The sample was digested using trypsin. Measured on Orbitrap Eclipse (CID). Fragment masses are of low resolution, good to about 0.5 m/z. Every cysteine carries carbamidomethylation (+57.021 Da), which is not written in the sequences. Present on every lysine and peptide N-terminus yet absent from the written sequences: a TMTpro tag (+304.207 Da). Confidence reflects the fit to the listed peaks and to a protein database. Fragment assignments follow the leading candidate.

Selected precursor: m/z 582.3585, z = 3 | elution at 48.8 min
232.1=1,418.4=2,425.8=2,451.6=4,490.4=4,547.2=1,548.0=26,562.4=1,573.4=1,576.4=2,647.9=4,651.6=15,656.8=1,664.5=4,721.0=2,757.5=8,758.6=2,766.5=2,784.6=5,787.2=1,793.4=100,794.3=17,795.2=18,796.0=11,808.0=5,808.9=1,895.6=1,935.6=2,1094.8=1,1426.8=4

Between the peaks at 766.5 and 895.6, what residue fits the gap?
Spacing 129.1 -> glutamate (E), residue mass 129.0.

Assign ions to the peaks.
418.4 [b1]; 451.6 [y1]; 490.4 [b3 2+]; 548.0 [b4 2+]; 647.9 [b6 2+]; 651.6 [y3]; 664.5 [y6 2+]; 766.5 [y4]; 895.6 [y5]; 1094.8 [b4]

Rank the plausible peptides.
  LKEDAEK | probable, 95%
  KLEDAEK | outside chance, 5%

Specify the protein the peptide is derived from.
Guanine nucleotide-binding protein G(t) subunit alpha-1 (Gnat1, P20612), residues 19 to 25.

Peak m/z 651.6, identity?
For m/z 651.6, the assignment is y3: the last 3 residues (AEK), charge 1+.

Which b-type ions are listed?
b1, b3, b4 and b6.

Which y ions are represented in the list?
y1, y3, y4, y5 and y6.